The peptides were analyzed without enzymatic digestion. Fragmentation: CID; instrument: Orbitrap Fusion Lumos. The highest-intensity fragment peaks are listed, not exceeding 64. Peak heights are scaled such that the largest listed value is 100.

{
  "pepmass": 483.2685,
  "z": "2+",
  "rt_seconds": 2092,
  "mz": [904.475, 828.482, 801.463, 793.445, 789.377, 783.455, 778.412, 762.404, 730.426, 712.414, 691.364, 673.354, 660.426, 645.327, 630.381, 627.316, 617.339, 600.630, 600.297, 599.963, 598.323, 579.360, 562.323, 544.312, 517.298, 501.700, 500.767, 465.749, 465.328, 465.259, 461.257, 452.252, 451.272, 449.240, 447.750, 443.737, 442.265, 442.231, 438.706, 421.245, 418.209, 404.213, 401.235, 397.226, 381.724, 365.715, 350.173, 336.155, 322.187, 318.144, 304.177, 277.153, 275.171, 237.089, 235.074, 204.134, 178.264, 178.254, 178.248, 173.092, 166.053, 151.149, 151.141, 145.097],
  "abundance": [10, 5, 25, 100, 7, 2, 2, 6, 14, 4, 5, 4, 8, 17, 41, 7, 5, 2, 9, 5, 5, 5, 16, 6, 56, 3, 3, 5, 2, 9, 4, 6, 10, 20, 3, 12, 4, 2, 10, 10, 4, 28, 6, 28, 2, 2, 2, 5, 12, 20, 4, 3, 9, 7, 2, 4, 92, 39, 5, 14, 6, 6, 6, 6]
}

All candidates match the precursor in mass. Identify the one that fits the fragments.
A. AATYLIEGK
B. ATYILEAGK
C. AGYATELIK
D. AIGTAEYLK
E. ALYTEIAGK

B; ATYILEAGK.

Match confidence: confident, 99%
Ions assigned:
| m/z | ion |
|---|---|
| 145.10 | a2 |
| 173.09 | b2 |
| 204.13 | y2 |
| 275.17 | y3 |
| 277.15 | internal YI |
| 318.14 | b3-18 |
| 336.16 | b3 |
| 397.23 | y7^2 |
| 404.21 | y4 |
| 421.25 | a4 |
| 447.75 | y8^2 |
| 449.24 | b4 |
| 517.30 | y5 |
| 544.31 | b5-18 |
| 562.32 | b5 |
| 630.38 | y6 |
| 673.35 | b6-18 |
| 691.36 | b6 |
| 762.40 | b7 |
| 793.45 | y7 |